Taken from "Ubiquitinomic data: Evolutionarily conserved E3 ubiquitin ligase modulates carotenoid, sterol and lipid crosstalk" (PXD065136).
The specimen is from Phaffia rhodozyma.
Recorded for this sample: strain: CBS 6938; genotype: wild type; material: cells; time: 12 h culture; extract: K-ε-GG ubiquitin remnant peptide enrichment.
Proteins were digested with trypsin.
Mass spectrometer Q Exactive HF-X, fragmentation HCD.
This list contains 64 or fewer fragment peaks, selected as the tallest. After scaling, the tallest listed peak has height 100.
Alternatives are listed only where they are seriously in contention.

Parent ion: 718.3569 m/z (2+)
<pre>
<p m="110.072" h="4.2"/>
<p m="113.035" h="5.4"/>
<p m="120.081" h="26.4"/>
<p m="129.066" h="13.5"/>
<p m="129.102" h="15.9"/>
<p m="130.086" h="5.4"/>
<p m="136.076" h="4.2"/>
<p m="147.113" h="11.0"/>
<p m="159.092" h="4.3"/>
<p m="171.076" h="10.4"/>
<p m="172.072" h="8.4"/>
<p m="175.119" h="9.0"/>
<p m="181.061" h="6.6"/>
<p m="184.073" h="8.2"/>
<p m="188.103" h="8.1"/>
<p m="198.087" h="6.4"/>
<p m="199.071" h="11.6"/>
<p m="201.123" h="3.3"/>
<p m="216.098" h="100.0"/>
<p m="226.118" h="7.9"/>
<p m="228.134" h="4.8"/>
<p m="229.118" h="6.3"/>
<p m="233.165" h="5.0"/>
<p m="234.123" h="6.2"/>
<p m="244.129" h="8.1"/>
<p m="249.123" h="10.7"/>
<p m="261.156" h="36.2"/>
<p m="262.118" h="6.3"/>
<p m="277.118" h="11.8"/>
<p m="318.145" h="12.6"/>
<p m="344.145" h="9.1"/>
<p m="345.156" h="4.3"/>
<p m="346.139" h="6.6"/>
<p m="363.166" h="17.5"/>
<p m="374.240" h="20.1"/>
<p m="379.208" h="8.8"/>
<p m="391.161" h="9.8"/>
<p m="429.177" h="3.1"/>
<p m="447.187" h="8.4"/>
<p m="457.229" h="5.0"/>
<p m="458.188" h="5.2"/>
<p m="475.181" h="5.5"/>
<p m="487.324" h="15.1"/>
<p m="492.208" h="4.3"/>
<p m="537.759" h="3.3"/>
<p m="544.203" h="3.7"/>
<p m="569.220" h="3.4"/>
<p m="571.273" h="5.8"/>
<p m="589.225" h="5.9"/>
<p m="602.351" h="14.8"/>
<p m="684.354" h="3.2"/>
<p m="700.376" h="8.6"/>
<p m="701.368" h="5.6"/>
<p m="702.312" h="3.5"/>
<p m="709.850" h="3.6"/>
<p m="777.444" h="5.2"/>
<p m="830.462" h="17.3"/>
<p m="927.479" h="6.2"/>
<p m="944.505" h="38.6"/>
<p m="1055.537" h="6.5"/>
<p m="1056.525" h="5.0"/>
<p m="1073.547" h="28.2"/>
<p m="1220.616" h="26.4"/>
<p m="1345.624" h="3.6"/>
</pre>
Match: TNFENLDDLLNK (99%)
PTMs: none | Molecular formula: C62H98N16O23 | Precursor mass error: +0.1 ppm | Explained intensity: 77% | Organism: Phaffia rhodozyma | Neutral mass: 1434.699 Da | Residues the ladder does not order: T1-N2, L6-D7
Identified fragments: 120.081: imm(F) | 129.102: y1-18 | 130.086: y1-17 | 147.113: y1 | 188.103: a2 | 198.087: b2-18 | 199.071: b2-17 | 201.123: internal LD-28 | 216.098: b2 | 228.134: internal NL | 229.118: internal LD | 234.123: internal NF-28 | 244.129: y2-17 | 249.123: internal FE-28 | 261.156: y2 | 262.118: internal NF | 277.118: internal FE | 344.145: internal LDD | 345.156: b3-18 | 346.139: b3-17 | 363.166: b3 | 374.240: y3 | 391.161: internal NFE | 457.229: internal LDDL | 458.188: internal NLDD | 475.181: b4-17 | 487.324: y4 | 492.208: b4 | 589.225: b5-17 | 602.351: y5 | 702.312: b6-17 | 709.850: precursor-17^2 | 830.462: y7 | 927.479: y8-17 | 944.505: y8 | 1055.537: y9-18 | 1056.525: y9-17 | 1073.547: y9 | 1220.616: y10